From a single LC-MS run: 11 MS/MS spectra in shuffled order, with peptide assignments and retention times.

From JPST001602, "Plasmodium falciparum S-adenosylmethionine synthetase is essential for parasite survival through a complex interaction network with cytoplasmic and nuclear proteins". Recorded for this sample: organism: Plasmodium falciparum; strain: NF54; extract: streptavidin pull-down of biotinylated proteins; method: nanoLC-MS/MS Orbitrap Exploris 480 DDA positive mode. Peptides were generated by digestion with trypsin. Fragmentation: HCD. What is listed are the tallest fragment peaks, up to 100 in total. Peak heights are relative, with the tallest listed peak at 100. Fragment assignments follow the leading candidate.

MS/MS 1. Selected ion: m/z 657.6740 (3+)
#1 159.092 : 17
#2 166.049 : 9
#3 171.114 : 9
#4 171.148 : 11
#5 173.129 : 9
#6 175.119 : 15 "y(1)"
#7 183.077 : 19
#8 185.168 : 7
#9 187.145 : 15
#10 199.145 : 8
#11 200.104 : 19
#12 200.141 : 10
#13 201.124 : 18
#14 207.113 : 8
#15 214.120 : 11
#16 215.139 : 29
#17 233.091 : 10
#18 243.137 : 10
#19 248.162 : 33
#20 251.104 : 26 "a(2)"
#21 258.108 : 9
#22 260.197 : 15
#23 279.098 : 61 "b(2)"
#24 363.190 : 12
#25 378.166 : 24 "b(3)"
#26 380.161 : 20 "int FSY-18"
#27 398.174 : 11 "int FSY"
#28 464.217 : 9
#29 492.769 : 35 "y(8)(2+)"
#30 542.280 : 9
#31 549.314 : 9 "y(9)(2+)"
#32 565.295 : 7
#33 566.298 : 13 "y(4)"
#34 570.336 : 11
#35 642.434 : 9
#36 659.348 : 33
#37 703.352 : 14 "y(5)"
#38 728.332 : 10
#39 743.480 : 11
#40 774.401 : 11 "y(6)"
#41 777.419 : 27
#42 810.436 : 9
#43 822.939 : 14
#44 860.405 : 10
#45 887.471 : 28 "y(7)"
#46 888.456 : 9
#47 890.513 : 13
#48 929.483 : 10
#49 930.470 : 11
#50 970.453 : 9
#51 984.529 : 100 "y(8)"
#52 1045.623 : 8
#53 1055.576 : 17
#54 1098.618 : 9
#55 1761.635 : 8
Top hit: YDVVFSYLPLAHVYER (prob. 0.99)
Retention time: 40.7 min

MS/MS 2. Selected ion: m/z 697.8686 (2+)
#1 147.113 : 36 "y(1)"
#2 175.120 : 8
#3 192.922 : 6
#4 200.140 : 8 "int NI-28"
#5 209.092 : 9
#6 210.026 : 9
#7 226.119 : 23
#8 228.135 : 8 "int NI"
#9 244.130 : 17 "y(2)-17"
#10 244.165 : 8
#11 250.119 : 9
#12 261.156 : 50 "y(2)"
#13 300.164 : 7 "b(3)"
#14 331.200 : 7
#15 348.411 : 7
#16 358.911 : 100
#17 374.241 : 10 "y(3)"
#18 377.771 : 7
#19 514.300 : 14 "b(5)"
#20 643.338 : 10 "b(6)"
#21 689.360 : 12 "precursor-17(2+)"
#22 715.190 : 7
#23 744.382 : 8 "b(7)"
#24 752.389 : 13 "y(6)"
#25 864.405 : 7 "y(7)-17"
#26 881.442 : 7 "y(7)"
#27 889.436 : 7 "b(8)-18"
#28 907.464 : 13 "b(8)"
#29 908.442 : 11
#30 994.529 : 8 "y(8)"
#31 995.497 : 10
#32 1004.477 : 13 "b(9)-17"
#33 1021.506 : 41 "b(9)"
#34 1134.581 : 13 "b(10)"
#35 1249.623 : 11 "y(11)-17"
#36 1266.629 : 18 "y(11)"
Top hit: KGNTLETYNINK (prob. 0.99)
Retention time: 19.2 min

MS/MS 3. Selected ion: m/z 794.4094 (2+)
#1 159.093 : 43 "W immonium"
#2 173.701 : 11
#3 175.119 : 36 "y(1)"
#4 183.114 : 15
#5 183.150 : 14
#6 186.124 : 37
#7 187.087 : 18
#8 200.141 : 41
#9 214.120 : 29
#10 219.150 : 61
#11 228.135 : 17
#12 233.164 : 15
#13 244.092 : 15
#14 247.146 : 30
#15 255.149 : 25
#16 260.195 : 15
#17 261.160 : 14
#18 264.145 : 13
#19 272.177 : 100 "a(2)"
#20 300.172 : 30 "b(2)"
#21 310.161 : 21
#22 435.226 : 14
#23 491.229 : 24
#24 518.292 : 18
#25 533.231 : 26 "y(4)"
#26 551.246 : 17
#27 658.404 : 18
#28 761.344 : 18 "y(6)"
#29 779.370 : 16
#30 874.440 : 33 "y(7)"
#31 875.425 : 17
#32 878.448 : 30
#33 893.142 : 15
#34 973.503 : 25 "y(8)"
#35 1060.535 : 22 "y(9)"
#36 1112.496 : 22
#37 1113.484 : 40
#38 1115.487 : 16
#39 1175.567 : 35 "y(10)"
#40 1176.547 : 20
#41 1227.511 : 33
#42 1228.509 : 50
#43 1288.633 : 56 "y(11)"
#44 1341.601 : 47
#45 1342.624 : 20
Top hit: WIIDSVLLDENDR (prob. 0.99)
Retention time: 39.4 min

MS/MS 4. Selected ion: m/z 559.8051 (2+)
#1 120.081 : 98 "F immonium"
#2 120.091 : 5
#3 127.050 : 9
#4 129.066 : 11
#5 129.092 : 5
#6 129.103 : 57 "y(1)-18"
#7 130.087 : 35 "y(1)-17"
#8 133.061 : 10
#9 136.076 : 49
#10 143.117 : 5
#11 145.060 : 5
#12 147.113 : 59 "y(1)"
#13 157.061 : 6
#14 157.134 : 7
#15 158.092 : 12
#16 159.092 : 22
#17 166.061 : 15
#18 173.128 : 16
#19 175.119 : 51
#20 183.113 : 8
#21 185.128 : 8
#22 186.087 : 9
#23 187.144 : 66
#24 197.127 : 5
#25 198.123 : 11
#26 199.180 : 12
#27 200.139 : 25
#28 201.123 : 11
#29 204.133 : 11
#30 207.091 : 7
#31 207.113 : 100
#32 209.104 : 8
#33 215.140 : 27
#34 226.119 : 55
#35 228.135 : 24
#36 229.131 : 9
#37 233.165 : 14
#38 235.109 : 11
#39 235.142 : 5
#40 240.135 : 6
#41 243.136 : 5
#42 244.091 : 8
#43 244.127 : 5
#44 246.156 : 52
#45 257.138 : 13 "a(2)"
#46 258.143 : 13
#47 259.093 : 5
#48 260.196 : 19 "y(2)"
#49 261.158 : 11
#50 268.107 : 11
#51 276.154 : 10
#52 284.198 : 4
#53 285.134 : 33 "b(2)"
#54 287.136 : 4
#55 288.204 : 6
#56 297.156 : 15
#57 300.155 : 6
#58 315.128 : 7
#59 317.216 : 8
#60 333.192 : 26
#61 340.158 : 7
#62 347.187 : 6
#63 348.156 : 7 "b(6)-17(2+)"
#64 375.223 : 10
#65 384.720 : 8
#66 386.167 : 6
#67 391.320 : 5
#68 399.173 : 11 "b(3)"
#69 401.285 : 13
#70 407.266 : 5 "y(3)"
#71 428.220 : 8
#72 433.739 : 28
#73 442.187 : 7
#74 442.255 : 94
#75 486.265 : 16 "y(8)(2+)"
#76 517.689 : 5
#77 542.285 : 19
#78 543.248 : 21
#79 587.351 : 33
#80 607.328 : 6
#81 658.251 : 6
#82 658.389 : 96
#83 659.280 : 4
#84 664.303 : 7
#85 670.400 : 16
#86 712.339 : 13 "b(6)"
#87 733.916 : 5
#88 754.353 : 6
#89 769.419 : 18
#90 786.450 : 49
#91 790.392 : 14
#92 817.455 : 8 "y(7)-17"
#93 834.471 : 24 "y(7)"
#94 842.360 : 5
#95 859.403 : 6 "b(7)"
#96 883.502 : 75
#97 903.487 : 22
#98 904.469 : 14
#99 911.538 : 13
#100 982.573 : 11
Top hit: FHNIAEFIK (prob. 0.99)
Retention time: 28.9 min

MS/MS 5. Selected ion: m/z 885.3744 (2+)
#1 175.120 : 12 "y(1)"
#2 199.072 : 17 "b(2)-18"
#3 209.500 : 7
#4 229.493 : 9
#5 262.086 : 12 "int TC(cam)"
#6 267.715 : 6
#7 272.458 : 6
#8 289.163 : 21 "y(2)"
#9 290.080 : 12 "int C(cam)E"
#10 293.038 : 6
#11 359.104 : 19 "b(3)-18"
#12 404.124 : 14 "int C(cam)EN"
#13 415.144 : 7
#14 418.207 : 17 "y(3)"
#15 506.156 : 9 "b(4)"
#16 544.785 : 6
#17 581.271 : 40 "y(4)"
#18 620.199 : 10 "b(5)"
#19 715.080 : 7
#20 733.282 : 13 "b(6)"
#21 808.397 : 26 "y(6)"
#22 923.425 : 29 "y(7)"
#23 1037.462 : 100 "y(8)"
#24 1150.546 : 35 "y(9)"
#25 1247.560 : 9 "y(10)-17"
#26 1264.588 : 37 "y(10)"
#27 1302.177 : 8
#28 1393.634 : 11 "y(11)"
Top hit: DTC(cam)ENINDNIYENR (prob. 0.99)
Retention time: 21.3 min

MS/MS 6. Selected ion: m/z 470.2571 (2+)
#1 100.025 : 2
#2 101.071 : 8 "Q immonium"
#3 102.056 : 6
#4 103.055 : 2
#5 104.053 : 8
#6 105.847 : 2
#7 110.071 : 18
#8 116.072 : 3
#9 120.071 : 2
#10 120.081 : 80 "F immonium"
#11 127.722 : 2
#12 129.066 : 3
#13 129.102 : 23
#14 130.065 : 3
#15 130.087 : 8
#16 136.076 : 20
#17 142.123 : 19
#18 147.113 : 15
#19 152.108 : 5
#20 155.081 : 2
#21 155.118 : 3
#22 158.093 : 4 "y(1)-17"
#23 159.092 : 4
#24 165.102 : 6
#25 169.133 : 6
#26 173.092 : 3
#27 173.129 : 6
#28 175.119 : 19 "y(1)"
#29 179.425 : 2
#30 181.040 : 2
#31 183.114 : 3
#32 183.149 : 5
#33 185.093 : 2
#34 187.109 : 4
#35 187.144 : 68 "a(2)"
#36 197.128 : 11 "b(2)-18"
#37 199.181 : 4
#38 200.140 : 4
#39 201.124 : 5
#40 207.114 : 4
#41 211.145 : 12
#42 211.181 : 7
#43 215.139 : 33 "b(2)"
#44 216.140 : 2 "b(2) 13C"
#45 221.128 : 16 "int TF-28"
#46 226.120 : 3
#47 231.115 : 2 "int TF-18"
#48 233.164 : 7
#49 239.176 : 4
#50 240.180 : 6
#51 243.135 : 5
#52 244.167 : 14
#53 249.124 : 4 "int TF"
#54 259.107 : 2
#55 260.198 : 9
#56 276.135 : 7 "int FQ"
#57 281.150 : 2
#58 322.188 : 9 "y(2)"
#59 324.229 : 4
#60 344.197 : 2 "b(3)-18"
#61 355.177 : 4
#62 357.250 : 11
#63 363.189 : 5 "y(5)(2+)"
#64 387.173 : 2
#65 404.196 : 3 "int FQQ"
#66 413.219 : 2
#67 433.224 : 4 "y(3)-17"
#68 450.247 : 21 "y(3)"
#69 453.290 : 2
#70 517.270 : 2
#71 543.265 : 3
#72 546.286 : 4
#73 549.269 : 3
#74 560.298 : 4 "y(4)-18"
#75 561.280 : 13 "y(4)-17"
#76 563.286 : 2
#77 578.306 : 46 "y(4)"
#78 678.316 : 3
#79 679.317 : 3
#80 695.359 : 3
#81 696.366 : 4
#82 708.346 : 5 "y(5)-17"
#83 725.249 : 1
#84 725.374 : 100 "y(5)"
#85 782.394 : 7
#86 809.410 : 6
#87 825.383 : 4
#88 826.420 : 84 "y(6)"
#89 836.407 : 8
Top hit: ITFQQFR (prob. 0.99)
Retention time: 26.3 min

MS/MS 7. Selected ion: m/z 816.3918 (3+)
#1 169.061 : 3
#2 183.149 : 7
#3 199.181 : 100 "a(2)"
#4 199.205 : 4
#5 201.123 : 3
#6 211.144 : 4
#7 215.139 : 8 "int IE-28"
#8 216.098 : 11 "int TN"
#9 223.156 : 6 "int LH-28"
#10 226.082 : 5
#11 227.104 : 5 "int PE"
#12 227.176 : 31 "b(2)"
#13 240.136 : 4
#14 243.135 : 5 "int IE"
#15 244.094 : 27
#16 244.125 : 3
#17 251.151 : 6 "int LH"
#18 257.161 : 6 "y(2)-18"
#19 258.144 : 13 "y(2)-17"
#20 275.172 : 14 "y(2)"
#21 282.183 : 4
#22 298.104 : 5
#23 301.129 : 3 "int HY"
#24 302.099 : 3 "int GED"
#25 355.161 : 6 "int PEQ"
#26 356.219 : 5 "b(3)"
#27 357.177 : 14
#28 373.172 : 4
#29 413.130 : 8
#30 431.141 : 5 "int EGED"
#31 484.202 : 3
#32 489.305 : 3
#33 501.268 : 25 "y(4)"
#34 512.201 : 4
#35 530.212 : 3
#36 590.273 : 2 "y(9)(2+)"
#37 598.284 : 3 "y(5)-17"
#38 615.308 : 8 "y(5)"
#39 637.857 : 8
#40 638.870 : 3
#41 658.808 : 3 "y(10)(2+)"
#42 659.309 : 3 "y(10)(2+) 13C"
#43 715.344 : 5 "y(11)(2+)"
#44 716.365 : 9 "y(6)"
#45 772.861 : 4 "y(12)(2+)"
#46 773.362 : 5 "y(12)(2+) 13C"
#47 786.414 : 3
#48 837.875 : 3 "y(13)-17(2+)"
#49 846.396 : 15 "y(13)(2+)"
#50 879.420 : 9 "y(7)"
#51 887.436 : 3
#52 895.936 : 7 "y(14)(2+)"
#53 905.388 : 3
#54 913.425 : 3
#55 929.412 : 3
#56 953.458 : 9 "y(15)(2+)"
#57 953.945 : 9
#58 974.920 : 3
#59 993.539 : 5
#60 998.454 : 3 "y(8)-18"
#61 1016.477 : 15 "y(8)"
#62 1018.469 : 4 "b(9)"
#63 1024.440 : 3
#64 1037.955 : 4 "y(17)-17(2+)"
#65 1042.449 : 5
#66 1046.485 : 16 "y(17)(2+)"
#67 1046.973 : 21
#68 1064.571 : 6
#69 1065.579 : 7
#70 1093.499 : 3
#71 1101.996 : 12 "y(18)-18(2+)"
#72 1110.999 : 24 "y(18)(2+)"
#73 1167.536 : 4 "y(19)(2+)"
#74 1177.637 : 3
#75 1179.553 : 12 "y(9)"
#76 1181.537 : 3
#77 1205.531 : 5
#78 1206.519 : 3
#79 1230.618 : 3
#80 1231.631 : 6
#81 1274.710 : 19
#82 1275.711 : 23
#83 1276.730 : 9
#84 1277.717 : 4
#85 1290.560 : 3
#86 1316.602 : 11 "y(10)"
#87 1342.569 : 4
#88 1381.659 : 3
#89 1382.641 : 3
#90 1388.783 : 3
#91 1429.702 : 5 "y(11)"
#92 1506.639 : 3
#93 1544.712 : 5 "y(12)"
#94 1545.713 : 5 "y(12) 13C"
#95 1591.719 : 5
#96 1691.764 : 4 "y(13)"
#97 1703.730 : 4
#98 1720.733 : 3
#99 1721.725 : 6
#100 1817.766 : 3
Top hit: IIEGEDVFDLHYHYTNPEQK (prob. 0.99)
Retention time: 29.9 min

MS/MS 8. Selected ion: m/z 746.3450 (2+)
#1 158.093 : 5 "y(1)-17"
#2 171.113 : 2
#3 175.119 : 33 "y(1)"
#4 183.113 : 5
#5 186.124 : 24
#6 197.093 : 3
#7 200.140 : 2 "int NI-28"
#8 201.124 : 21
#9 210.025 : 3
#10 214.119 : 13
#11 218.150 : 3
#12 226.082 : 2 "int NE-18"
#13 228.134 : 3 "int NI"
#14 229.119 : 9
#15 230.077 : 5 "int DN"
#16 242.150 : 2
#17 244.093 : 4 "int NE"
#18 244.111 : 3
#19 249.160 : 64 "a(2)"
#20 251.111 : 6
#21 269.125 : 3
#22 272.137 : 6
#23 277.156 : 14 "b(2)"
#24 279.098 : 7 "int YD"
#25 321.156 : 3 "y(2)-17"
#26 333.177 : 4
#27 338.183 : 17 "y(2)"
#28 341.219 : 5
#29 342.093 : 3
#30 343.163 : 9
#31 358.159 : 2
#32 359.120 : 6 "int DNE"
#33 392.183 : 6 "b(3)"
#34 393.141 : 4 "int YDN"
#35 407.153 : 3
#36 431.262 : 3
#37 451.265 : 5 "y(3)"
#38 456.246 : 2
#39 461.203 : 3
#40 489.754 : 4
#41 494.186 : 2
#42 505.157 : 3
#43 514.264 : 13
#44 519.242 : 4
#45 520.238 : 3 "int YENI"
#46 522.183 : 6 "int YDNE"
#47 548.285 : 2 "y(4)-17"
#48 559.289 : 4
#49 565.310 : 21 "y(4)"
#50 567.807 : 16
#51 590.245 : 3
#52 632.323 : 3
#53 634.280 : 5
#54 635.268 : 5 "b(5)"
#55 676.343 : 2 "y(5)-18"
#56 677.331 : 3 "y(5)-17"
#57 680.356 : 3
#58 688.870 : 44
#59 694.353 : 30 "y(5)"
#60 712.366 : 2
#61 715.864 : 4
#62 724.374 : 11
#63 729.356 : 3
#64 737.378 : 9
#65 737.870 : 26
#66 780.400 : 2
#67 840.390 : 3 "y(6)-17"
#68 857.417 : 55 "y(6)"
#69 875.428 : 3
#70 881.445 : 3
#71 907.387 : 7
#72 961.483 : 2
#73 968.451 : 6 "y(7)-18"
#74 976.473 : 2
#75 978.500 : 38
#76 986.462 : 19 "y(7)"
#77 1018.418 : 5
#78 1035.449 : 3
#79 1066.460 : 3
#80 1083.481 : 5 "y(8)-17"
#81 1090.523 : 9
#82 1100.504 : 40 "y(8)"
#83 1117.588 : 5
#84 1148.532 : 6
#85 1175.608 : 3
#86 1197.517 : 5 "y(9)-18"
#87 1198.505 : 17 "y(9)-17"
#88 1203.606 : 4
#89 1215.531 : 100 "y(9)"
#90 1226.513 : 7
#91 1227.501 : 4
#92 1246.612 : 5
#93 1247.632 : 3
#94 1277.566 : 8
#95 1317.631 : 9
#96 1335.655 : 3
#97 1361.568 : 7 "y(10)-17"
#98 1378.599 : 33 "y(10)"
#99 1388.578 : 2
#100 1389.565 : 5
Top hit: IYDNEYENIYR (prob. 0.99)
Retention time: 24.7 min

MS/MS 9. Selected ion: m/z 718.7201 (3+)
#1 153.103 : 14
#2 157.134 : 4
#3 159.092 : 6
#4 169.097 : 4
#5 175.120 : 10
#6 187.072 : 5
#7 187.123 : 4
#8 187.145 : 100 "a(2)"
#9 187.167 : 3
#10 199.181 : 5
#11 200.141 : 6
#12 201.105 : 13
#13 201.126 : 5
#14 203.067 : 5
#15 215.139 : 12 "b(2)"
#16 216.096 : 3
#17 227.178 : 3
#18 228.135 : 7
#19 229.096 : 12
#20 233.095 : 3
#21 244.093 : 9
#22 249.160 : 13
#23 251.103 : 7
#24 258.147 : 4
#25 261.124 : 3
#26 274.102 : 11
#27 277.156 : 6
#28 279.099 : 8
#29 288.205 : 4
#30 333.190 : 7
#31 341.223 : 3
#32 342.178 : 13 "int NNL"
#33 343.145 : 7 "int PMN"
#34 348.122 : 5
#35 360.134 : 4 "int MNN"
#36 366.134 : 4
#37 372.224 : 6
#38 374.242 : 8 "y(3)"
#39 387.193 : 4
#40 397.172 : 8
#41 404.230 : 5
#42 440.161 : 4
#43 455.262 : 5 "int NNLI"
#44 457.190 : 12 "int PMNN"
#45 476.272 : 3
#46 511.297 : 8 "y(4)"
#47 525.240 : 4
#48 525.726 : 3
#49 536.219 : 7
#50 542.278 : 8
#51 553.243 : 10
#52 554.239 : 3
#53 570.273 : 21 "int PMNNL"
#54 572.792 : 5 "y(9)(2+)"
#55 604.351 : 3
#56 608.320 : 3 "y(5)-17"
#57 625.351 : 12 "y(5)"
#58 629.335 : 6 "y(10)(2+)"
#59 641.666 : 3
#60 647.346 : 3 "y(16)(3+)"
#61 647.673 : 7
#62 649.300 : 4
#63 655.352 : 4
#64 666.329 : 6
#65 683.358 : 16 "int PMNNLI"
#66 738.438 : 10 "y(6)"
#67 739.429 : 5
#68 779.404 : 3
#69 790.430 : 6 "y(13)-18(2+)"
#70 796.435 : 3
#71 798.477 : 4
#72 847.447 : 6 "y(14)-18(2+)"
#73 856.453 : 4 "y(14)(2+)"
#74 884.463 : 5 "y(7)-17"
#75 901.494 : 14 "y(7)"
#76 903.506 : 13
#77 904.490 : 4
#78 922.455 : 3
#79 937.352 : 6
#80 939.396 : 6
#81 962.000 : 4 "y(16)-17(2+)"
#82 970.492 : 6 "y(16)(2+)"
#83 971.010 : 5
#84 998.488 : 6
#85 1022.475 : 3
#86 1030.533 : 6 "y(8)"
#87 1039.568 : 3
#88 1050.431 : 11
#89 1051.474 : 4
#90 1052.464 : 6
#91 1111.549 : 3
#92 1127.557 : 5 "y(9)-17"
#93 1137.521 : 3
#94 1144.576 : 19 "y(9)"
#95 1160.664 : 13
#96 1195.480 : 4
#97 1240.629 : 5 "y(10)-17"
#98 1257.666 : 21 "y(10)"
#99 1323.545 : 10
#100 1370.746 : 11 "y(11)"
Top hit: TLPMNNLIINEYINHNIK (prob. 0.99)
Retention time: 36.9 min

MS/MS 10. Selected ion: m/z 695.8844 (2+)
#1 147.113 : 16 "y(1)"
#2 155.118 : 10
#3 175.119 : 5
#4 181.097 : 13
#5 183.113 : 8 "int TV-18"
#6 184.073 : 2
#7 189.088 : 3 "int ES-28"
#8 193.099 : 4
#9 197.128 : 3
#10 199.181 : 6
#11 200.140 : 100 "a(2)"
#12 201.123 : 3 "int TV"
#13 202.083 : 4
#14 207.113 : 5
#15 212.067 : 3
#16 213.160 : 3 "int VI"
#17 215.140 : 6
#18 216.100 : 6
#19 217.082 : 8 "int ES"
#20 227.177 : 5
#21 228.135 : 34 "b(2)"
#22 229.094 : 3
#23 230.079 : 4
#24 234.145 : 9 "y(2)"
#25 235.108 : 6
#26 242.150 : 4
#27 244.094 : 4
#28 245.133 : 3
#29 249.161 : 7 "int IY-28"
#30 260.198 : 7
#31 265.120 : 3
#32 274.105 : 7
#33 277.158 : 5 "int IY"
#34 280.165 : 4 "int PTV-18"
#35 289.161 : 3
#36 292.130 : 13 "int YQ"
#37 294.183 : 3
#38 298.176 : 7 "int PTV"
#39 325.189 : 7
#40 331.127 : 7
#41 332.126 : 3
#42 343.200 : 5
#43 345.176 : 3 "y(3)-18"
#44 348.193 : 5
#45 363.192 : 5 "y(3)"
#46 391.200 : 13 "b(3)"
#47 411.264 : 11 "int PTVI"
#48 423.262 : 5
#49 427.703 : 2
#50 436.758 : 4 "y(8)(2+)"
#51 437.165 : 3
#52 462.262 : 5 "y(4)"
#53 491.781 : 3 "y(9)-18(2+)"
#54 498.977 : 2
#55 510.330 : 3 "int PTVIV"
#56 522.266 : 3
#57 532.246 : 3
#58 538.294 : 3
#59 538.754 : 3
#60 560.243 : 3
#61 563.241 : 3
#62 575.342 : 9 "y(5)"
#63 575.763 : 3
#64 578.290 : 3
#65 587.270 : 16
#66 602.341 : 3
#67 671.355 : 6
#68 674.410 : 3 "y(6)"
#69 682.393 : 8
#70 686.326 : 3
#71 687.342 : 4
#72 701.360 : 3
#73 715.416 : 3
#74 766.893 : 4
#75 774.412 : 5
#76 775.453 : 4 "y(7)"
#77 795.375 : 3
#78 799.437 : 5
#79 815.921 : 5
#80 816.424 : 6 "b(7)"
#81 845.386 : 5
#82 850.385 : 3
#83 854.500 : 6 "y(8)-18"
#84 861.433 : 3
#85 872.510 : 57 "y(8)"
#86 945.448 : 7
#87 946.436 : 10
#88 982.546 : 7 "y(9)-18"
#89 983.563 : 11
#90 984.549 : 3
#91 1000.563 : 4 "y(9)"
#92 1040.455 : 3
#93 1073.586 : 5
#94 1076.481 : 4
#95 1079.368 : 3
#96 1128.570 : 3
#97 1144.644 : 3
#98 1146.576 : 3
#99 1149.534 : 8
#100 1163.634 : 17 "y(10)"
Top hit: NIYQPTVIVESK (prob. 0.99)
Retention time: 27.5 min

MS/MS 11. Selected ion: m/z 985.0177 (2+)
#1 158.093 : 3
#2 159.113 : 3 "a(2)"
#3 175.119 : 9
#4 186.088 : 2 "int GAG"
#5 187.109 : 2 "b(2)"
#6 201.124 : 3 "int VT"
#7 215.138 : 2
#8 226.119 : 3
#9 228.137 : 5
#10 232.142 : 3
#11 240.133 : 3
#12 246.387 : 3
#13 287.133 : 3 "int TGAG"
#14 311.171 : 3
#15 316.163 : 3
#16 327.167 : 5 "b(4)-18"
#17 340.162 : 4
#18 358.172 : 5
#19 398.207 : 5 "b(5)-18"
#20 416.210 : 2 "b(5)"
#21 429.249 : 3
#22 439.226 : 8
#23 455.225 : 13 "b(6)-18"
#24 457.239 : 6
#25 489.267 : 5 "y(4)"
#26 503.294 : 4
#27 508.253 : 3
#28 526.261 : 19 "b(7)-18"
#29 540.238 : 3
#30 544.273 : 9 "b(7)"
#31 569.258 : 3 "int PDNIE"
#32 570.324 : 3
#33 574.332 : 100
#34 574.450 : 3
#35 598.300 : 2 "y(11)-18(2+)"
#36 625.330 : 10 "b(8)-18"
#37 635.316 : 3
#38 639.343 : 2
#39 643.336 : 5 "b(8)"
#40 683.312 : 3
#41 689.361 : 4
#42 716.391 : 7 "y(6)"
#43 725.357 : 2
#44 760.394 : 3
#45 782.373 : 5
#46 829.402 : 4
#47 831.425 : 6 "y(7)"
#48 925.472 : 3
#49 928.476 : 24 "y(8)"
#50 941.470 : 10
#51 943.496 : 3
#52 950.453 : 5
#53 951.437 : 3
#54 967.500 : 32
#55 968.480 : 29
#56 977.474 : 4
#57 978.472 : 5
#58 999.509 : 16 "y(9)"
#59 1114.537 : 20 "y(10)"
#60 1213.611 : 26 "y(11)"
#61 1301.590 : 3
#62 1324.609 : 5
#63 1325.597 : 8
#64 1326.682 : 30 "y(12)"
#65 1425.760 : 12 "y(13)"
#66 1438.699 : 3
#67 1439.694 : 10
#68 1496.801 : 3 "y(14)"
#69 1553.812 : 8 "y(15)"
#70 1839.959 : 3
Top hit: SVTGAGAVIVDAPDNIENVK (prob. 0.99)
Retention time: 30.8 min